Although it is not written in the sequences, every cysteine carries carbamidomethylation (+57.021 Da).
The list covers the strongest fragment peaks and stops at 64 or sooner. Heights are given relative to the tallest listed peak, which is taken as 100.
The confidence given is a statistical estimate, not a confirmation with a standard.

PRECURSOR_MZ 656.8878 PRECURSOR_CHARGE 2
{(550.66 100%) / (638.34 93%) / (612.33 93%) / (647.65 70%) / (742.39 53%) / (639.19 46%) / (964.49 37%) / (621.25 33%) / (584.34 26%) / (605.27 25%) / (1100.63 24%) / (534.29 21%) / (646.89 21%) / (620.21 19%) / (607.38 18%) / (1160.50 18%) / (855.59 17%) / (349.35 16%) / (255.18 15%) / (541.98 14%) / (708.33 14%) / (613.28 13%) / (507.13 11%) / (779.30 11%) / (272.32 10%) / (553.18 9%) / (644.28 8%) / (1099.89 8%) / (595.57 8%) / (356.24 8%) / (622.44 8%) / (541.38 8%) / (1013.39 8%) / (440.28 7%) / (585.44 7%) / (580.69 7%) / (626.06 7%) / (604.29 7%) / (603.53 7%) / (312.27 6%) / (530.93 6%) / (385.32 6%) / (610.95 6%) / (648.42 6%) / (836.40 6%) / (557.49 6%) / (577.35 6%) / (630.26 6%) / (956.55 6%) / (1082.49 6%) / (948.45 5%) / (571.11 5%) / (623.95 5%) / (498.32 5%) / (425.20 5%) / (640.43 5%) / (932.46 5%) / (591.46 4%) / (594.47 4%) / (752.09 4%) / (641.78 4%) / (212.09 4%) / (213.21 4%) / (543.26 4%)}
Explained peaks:
* 272.32 = a3
* 349.35 = y3
* 440.28 = b5-H2O
* 507.13 = y10^2
* 534.29 = y5
* 541.98 = y11-H2O^2
* 550.66 = y11^2
* 553.18 = b6-H2O
* 605.27 = y6
* 607.38 = y12^2
* 647.65 = precursor-H2O^2
* 708.33 = b7
* 742.39 = y7
* 779.30 = b8
* 836.40 = b9
* 855.59 = y8
* 956.55 = y9
* 964.49 = b10
* 1082.49 = y11-H2O
* 1100.63 = y11
* 1160.50 = b12
Candidates, best first:
#1 VLSGTIHAGQPVK[Label:13C(6)] (prob. 99%)
Modified residues: a heavy SILAC label on K13; Elemental formula: C52[13C]6H99N17O17; Calculated monoisotopic mass: 1311.7606 Da; Mass error: +0.3 ppm; Explained intensity: 47%; Bonds covered: 11 of 12; Source protein: 116 kDa U5 small nuclear ribonucleoprotein component (Eftud2, O08810); Position in protein: 495-507; Organism: Mus musculus; Observed mass: 1311.761 Da

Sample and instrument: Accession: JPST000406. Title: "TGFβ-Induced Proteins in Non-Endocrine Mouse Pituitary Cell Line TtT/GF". Origin (species): Mus musculus. Recorded for this sample: strain: TtT/GF; material: cultured cells; silac mix: vehicle (light) and TGFβ (heavy); fraction: fraction 23. Digestion protease: trypsin. MS/MS acquired on LTQ Orbitrap. MS2 resolution: low (0.5 m/z tolerance).